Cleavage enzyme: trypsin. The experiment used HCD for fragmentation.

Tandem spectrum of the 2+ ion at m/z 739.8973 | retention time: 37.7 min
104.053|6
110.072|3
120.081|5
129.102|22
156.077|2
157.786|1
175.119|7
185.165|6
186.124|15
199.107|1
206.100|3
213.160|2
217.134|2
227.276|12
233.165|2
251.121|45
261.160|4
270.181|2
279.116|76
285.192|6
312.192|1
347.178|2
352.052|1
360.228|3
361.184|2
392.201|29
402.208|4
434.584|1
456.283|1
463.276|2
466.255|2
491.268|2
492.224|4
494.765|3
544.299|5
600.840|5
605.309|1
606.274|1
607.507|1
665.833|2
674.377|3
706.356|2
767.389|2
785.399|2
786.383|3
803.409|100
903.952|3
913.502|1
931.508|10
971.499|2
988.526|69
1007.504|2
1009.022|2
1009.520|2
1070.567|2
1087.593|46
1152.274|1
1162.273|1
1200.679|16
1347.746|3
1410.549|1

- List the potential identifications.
  MFIVGKPTIMGER, probability 99%

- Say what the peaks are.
  175.119 is y(1) +R, 361.184 is y(3) +GE, 492.224 is y(4) +M, 605.309 is y(5) +I, 706.356 is y(6) +T, 803.409 is y(7) +P, 402.208 is y(7) 2+, 931.508 is y(8) +K, 466.255 is y(8) 2+, 988.526 is y(9) +G, 494.765 is y(9) 2+, 1087.593 is y(10) +V, 544.299 is y(10) 2+, 1200.679 is y(11) +I, 600.840 is y(11) 2+, 1347.746 is y(12) +F, 674.377 is y(12) 2+, 279.116 is b(2) +MF, 392.201 is b(3) +I, 491.268 is b(4) +V, 785.399 is y(7)-H2O, 786.383 is y(7)-NH3, 913.502 is y(8)-H2O, 971.499 is y(9)-NH3, 1070.567 is y(10)-NH3, 251.121 is a(2), 463.276 is a(4), 185.165 is int IV-CO, 186.124 is int GK, 199.107 is int PT, 213.160 is int IV, 233.165 is int FI-CO, 261.160 is int FI, 270.181 is int IVG, 285.192 is int VGK, 312.192 is int PTI, 360.228 is int FIV, 104.053 is imm M, 120.081 is imm F

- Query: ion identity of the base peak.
  mz=803.409; ion=y(7); description=the last 7 residues (PTIMGER), charge 1+

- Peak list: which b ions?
  b2, b3 and b4.

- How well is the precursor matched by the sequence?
  Computed m/z 739.8965, giving +1.0 ppm error.